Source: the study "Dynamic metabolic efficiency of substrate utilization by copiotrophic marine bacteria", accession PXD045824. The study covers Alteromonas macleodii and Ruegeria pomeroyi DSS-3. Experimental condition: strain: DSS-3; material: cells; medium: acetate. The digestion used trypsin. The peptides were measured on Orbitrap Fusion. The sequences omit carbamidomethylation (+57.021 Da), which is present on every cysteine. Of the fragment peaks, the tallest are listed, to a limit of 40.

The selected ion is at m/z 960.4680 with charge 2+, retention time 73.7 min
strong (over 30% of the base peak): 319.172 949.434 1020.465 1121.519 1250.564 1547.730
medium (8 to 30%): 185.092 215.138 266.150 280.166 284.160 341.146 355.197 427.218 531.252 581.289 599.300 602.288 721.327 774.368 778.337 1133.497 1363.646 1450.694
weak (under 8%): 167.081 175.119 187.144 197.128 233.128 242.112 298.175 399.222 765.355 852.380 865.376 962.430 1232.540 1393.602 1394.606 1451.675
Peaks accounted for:
175.119 y1
319.172 y3
531.252 y5
602.288 y6
765.355 y7
852.380 y8
949.434 y9
1020.465 y10
1121.519 y11
1250.564 y12
1363.646 y13
1547.730 y15
774.368 y15++
215.138 b2
197.128 b2-H2O
284.160 b3-H2O
355.197 b4-H2O
187.144 a2
167.081 int PS-H2O
185.092 int PS
280.166 int PSI-H2O
298.175 int PSI
341.146 int APDG
427.218 int PSIE
599.300 int PSIETA
Suggested sequence: LTSAPSIETAPSYAPDGSR (prob. 99%)
Molecular formula: C82H130N22O31
Calculated monoisotopic mass: 1918.9272 Da
Precursor mass error: -3.0 ppm
Explained intensity: 81%
Bond coverage: 13 of 18
Source protein: Tol-Pal system protein TolB (tolB, Q5LNU4)
Neutral mass: 1918.921 Da
Order not fixed by the main ion series: L1-T2, S3-A4, P5-S6, P15-D16, G17-S18